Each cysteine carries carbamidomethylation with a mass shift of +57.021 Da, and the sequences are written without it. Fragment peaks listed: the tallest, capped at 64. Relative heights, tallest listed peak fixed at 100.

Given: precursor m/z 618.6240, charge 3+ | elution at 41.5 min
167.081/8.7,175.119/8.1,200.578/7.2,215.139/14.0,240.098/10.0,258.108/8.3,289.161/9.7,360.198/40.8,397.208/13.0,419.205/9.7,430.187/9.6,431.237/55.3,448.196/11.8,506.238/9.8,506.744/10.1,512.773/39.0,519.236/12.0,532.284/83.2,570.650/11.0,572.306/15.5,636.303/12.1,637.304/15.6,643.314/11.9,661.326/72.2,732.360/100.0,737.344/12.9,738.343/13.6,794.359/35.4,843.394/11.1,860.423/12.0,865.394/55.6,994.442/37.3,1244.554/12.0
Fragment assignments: 732.360 [y7], 532.284 [y5], 661.326 [y6], 865.394 [b8], 431.237 [y4], 360.198 [y3], 994.442 [b9], 794.359 [b7], 737.344 [b6], 519.236 [b4], 860.423 [y8], 643.314 [y6-H2O], 448.196 [b3], 843.394 [y8-NH3], 240.098 [internal EQ-H2O], 289.161 [y2], 430.187 [b3-H2O], 258.108 [internal EQ], 175.119 [y1]
Candidates:
1. FYHAFAGAEQAETAANR: 0.99
PTMs: none | Chemical formula: C82H116N24O26 | Monoisotopic mass: 1852.8493 Da | Mass error: +0.5 ppm | Cleavages seen: 13 of 16 | Cleavage: one end was not made by the enzyme | Residues whose order the peaks leave open: F1-H3, F5-A6

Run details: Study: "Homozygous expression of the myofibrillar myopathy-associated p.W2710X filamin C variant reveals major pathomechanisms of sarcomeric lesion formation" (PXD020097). In terms of species, the sample is from Mus musculus. Experimental condition: material: soleus muscle fiber sarcoplasm, laser-microdissected; extract: tryptic digest. For digestion, trypsin was used. Note that the instrument was Q Exactive.